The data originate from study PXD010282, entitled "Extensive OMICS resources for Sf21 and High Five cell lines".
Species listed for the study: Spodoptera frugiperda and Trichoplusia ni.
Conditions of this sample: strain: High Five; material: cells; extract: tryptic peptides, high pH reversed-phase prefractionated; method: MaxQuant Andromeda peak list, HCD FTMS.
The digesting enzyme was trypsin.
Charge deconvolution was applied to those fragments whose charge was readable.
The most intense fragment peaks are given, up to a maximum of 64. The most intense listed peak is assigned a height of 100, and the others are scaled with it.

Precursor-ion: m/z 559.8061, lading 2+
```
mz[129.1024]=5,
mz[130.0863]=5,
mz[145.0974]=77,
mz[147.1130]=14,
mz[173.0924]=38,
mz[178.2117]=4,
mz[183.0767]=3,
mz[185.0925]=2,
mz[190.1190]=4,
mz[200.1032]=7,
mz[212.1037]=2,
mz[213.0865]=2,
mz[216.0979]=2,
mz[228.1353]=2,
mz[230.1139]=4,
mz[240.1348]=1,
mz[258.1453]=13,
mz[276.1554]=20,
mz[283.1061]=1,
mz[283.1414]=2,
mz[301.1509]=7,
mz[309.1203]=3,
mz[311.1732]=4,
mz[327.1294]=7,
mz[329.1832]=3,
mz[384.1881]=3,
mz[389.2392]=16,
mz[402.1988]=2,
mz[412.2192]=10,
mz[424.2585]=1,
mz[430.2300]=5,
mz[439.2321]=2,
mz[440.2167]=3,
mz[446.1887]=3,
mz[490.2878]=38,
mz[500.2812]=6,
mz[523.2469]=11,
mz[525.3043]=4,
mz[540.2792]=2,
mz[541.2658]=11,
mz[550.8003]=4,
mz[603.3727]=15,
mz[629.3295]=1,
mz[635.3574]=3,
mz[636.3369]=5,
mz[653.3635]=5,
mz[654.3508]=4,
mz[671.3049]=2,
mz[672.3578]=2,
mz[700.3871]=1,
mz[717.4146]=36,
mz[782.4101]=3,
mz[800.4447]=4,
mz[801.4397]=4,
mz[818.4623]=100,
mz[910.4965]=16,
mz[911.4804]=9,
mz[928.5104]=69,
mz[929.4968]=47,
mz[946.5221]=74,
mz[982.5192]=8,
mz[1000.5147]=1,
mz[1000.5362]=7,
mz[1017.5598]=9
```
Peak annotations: 129.1024 (y1-H2O); 130.0863 (y1-NH3); 145.0974 (a2); 147.1130 (y1); 173.0924 (b2); 200.1032 (int(AQ)); 212.1037 (int(QT-H2O)); 216.0979 (int(TN)); 228.1353 (int(NL)); 230.1139 (int(QT)); 258.1453 (y2-H2O); 276.1554 (y2); 283.1414 (b3-H2O); 301.1509 (b3); 311.1732 (int(TNL-H2O)); 329.1832 (int(TNL)); 384.1881 (b4-H2O); 389.2392 (y3); 402.1988 (b4); 430.2300 (int(TNLT)); 490.2878 (y4); 500.2812 (y9-H2O²⁺); 550.8003 (p-H2O²⁺); 603.3727 (y5); 629.3295 (b6); 700.3871 (y6-NH3); 717.4146 (y6); 800.4447 (y7-H2O); 801.4397 (y7-NH3); 818.4623 (y7); 928.5104 (y8-H2O); 929.4968 (y8-NH3); 946.5221 (y8); 1000.5362 (y9-NH3); 1017.5598 (y9)
Sequence: TAQTNLTIEK
Reliability: 0.99
Formula: C47H83N13O18
Error: -0.2 ppm
Intensity explained: 83%
Cleavages seen: 9 of 9
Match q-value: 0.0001
Protein: Nuclear receptor coactivator 5 (LOC113501070, A0A7E5WCI1)
Position in protein: 87-96
Observed mass: 1117.598 Da
Order not shown by the fragments: none